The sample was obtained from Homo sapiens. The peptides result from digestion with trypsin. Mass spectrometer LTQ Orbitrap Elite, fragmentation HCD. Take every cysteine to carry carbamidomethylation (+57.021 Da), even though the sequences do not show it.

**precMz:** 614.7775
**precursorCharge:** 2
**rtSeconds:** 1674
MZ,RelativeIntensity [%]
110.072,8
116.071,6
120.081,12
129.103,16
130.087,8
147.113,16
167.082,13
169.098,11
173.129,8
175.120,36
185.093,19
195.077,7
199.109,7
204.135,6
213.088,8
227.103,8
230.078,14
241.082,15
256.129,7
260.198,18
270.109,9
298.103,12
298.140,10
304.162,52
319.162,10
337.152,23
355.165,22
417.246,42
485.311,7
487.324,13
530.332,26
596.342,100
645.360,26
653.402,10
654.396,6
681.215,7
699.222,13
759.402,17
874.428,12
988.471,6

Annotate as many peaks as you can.
y1	175.120
y2	304.162
y3	417.246
y4	530.332
y5	645.360
y6	759.402
y7	874.428
y9	988.471
b2	241.082
b3	298.103
b7	699.222
b7-H2O	681.215
a2	213.088
a3	270.109
internal-DN	230.078

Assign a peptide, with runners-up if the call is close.
(-17.03)-QEGGDNDLIER
Confidence in the match: high

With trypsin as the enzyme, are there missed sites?
No.

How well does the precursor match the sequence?
Against the calculated m/z of 614.7757, the error is +3.0 ppm.